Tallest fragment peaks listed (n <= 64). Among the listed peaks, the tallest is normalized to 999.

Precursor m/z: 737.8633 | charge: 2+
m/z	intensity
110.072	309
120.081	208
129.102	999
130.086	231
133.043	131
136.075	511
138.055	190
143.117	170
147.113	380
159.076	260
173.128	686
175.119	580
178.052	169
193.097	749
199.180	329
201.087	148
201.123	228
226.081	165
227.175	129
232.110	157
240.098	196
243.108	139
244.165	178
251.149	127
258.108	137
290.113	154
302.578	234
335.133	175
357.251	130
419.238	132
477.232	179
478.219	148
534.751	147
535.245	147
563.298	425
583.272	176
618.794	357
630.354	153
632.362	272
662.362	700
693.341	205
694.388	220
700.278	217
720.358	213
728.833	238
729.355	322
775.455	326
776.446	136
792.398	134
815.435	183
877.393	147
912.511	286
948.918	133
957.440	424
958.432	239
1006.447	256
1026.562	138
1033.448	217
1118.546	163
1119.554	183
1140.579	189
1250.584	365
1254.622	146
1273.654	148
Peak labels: 110.072 -> Imm-H; 120.081 -> Imm-F; 136.075 -> Imm-Y; 175.119 -> y(1); 193.097 -> a(1); 335.133 -> b(2); 419.238 -> y(3); 563.298 -> y(5); 662.362 -> y(6); 700.278 -> b(5); 729.355 -> parent-NH3++; 775.455 -> y(7); 912.511 -> y(8); 1026.562 -> y(9); 1140.579 -> y(10); 1254.622 -> y(11)
Call: (cam)-YNNNHIVGSPFR
ID confidence: 90%
Formula: C65H95N21O19
Theoretical neutral mass: 1473.7113 Da
Error: +0.5 ppm
Share of listed intensity explained: 33%
Bond coverage: 9 of 11
Residues whose order the peaks leave open: G8-S9, P10-F11

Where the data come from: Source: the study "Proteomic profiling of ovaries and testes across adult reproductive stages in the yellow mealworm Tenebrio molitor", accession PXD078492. Source organism: Tenebrio molitor. Sample conditions: material: ovary; time: 1 days post-eclosion. Enzyme used for proteolysis: trypsin. Fragment spectra were generated by HCD and measured on Q Exactive HF.